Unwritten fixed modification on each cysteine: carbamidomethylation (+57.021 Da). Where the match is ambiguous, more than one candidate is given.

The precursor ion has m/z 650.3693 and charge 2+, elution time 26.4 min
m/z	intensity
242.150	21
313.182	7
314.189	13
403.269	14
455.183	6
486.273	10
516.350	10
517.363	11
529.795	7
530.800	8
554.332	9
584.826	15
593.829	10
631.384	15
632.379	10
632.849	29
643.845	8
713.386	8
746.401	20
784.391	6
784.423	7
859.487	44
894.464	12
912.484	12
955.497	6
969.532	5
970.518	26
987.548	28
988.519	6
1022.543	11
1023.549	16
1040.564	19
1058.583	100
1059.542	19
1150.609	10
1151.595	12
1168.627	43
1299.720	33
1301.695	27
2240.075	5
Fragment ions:
y3	403.269
y4	516.350
y5	631.384
y6	746.401
y7	859.487
y8	987.548
y9	1058.583
y9²⁺	529.795
y10²⁺	593.829
b2	242.150
b3	313.182
b5	554.332
b7	784.391
y8-H2O	969.532
y8-NH3	970.518
y9-H2O	1040.564
y10-H2O	1168.627
y10-H2O²⁺	584.826
p	1299.720
Possible peptides: {"LQAQLDDLKQK": 0.99}
PTMs: none
Mass error: +3.6 ppm
Bond coverage: 8 of 10
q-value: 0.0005
Measured neutral mass: 1298.724 Da
Stretches of unproven order: K9-K11

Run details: Species of origin: Adineta vaga. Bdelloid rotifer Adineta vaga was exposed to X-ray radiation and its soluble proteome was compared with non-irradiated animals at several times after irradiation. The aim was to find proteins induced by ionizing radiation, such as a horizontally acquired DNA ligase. Recorded for this sample: material: whole animal soluble protein extract. Digestion was done with trypsin. The mass spectrometer was timsTOF Pro.